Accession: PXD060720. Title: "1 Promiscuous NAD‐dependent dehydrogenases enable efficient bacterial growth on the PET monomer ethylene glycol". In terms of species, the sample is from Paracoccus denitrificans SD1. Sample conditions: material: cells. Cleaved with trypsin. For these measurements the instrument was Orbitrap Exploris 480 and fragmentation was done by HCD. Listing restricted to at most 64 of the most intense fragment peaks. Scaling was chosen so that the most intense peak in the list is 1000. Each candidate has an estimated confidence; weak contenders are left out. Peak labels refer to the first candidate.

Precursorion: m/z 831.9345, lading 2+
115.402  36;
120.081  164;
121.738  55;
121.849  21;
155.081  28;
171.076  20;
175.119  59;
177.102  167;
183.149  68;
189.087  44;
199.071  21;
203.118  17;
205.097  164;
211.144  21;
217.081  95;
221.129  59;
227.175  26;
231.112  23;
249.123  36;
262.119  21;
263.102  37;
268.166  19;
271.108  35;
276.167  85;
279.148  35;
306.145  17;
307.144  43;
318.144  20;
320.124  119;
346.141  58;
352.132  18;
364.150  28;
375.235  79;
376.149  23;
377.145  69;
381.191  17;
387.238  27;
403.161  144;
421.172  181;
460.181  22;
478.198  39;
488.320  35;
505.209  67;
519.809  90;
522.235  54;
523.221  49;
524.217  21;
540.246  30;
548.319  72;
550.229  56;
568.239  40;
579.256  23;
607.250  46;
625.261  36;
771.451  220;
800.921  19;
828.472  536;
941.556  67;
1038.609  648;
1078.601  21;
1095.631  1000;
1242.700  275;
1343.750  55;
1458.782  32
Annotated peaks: 120.08 [imm. F]; 155.08 [GP internal]; 175.12 [y1]; 177.10 [a2]; 183.15 [PI-CO internal]; 189.09 [DT-CO internal]; 199.07 [DT-H2O internal]; 205.10 [b2]; 211.14 [PI internal]; 217.08 [DT internal]; 221.13 [TF-CO internal]; 231.11 [TF-H2O internal]; 249.12 [TF internal]; 263.10 [FD internal]; 268.17 [GPI internal]; 276.17 [y2]; 306.15 [TFG internal]; 320.12 [b3]; 346.14 [FDT-H2O internal]; 364.15 [FDT internal]; 375.24 [y3]; 403.16 [b4-H2O]; 421.17 [b4]; 488.32 [y4]; 519.81 [y9++]; 540.25 [a5]; 548.32 [y10++]; 550.23 [b5-H2O]; 568.24 [b5]; 607.25 [b6-H2O]; 625.26 [b6]; 771.45 [y6]; 828.47 [y7]; 941.56 [y8]; 1038.61 [y9]; 1078.60 [y10-NH3]; 1095.63 [y10]; 1242.70 [y11]; 1343.75 [y12]; 1458.78 [y13]
Best hit: GFDTFGPIGPWLVTR
Assignment confidence: high, 99%
Mods: none
Formula: C80H115N19O20
Share of listed intensity explained: 87%
Source protein: 5-carboxymethyl-2-hydroxymuconate delta-isomerase (Pden_2753, A1B5P3)
Residues: 174-188
Measured neutral mass: 1661.854 Da
Order taken from the database: G1-F2, P10-W11